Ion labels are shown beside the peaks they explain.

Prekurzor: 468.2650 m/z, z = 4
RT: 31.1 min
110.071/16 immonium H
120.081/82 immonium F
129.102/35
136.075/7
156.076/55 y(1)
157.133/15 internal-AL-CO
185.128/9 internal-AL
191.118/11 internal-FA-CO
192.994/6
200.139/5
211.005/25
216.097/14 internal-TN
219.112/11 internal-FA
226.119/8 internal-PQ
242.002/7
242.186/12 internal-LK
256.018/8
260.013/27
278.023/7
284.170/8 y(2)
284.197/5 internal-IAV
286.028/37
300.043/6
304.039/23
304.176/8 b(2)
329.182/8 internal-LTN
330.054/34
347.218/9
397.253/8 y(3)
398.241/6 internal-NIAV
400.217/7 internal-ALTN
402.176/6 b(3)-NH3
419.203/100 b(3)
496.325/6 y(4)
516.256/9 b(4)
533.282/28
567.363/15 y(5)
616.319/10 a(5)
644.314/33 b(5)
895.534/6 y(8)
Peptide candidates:
* RFDPQFALTNIAVLKH (near certain)
Chemical formula: C87H136N24O22; Mass error: +2.6 ppm; Intensity explained: 64%; Bonds covered: 10 of 15

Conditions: Taxon: Homo sapiens. Sample conditions: strain: EBV-transformed B-lymphoblastoid cell line; material: cells; medium: RPMI with 10% fetal calf serum; extract: HLA-DQ bound peptides, anti-DQ affinity purification and acid elution; method: nano-LC C18, Q Exactive data-dependent acquisition, positive mode. Acquired with HCD fragmentation.